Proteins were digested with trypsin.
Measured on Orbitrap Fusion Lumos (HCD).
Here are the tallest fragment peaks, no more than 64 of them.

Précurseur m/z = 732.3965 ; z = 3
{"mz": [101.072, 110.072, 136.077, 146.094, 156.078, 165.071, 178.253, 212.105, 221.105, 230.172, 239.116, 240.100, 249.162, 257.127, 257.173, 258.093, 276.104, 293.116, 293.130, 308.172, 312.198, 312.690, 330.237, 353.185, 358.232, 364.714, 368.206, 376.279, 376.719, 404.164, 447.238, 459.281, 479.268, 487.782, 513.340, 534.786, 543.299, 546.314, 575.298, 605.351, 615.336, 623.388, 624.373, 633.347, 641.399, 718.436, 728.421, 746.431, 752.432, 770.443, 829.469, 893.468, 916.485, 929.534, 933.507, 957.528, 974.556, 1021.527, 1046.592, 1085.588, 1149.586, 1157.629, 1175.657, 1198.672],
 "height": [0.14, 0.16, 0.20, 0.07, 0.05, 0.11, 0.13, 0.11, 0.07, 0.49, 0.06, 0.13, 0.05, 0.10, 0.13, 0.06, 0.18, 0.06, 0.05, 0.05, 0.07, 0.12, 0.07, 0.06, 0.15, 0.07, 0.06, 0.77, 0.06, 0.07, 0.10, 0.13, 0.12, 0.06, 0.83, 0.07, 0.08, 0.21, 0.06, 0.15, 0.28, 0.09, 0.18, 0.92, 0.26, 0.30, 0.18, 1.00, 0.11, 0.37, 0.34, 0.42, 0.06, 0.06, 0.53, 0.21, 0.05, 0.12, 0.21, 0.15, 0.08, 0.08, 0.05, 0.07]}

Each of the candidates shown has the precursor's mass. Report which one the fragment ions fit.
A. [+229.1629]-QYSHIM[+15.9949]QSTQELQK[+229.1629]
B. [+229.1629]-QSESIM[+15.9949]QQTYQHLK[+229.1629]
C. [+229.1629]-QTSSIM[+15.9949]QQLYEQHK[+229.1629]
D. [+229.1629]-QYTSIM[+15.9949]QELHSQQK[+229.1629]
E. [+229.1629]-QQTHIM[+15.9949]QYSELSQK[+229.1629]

Answer: C

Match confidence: firm, 99%
Peak assignments: {"376.279": "y1", "513.340": "y2", "257.173": "y2++", "641.399": "y3", "770.443": "y4", "933.507": "y5", "1046.592": "y6", "358.232": "b1", "459.281": "b2", "546.314": "b3", "633.347": "b4", "746.431": "b5", "893.468": "b6", "1021.527": "b7", "1149.586": "b8", "623.388": "y3-H2O", "624.373": "y3-NH3", "312.690": "y3-NH3++", "752.432": "y4-H2O", "376.719": "y4-H2O++", "916.485": "y5-NH3", "1157.629": "y7-NH3", "615.336": "b4-H2O", "728.421": "b5-H2O", "829.469": "b6-CH4SO", "957.528": "b7-CH4SO", "1085.588": "b8-CH4SO", "1198.672": "b9-CH4SO", "330.237": "a1", "605.351": "a4", "718.436": "a5", "257.127": "internal QQ", "276.104": "internal M[+15.9949]Q", "293.116": "internal YE", "404.164": "internal M[+15.9949]QQ", "101.072": "Q immonium", "110.072": "H immonium", "136.077": "Y immonium", "230.172": "tag ion"}